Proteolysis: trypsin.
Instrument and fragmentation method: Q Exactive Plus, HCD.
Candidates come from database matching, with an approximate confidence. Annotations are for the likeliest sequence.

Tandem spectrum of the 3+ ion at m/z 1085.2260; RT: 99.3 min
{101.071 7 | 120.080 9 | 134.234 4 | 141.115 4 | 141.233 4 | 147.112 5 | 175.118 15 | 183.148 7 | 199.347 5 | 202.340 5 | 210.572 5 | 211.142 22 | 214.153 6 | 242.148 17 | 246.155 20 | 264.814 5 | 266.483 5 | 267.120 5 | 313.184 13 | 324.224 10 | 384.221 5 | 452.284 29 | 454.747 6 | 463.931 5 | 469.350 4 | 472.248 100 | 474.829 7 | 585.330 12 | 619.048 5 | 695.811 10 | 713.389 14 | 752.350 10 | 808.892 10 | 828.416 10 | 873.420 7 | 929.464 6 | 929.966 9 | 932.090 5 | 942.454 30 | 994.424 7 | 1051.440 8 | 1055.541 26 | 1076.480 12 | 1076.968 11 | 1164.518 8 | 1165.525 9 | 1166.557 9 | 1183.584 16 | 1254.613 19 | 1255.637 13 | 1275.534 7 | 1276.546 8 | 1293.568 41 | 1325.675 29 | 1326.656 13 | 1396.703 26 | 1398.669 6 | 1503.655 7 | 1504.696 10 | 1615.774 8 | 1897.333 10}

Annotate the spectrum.
175.118 (y1 +R), 246.155 (y2 +A), 472.248 (y4 +PE), 585.330 (y5 +L), 713.389 (y6 +Q), 828.416 (y7 +D), 942.454 (y8 +N), 1055.541 (y9 +L), 1183.584 (y10 +Q), 1325.675 (y12 +AA), 1396.703 (y13 +A), 994.424 (b9), 1051.440 (b10 +G), 1164.518 (b11 +L), 1293.568 (b12 +E), 1166.557 (y10-NH3), 1276.546 (b12-NH3), 183.148 (int(PL-CO)), 211.142 (int(PL)), 214.153 (int(IQ-CO)), 242.148 (int(IQ)), 313.184 (int(QIA)), 324.224 (int(PLI)), 384.221 (int(QIAA)), 452.284 (int(PLIQ)), 101.071 (immonium Q), 1165.525 (b11 iso1)

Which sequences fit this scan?
1. LGVDGM[Oxidation]NQYGLEPLIQIAAAQLNDQLPEAR: 0.99